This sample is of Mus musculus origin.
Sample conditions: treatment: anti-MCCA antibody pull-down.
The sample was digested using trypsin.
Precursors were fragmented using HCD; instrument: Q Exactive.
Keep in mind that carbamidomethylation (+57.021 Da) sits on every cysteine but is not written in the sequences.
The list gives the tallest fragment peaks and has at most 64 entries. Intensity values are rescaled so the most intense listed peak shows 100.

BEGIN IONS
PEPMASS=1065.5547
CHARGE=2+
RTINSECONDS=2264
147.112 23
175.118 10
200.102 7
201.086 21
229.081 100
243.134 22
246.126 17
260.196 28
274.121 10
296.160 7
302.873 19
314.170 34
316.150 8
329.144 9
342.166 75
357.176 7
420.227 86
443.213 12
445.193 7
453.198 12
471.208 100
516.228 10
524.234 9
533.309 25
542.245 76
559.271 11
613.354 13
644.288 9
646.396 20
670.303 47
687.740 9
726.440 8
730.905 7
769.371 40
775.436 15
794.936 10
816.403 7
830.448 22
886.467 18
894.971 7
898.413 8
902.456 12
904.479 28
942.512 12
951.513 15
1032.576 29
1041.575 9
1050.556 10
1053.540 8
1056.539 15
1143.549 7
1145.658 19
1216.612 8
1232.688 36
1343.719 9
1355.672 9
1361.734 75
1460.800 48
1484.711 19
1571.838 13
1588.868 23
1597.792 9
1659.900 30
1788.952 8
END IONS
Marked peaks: {"147.112": "y1 +K", "260.196": "y2 +L", "420.227": "y3 +C", "533.309": "y4 +L", "646.396": "y5 +L", "775.436": "y6 +E", "904.479": "y7 +E", "1032.576": "y8 +K", "1145.658": "y9 +L", "1232.688": "y10 +S", "1361.734": "y11 +E", "1460.800": "y12 +V", "730.905": "y12^2", "1588.868": "y13 +Q", "794.936": "y13^2", "1659.900": "y14 +A", "830.448": "y14^2", "1788.952": "y15 +E", "894.971": "y15^2", "951.513": "y16^2 +L", "229.081": "b2 +[Acetyl]-AD", "342.166": "b3 +L", "471.208": "b4 +E", "542.245": "b5 +A", "670.303": "b6 +Q", "769.371": "b7 +V", "898.413": "b8 +E", "1355.672": "b12", "1484.711": "b13 +E", "1597.792": "b14 +L", "886.467": "y7-H2O", "1343.719": "y11-H2O", "1571.838": "y13-NH3", "942.512": "y16-H2O^2", "453.198": "b4-H2O", "524.234": "b5-H2O", "201.086": "a2", "314.170": "a3", "443.213": "a4", "1056.539": "precursor-H2O^2", "200.102": "int AQ", "243.134": "int LE", "246.126": "int LC-CO", "274.121": "int LC", "316.150": "int VES", "329.144": "int EAQ", "357.176": "int QVE"}
Candidate: [Acetyl]-ADLEAQVESLKEELLCLK
Match confidence: highly likely, 90%
Molecular formula: C92H156N22O33S
Calculated mass: 2129.0926 Da
Explained intensity: 89%
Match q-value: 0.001
Measured neutral mass: 2129.095 Da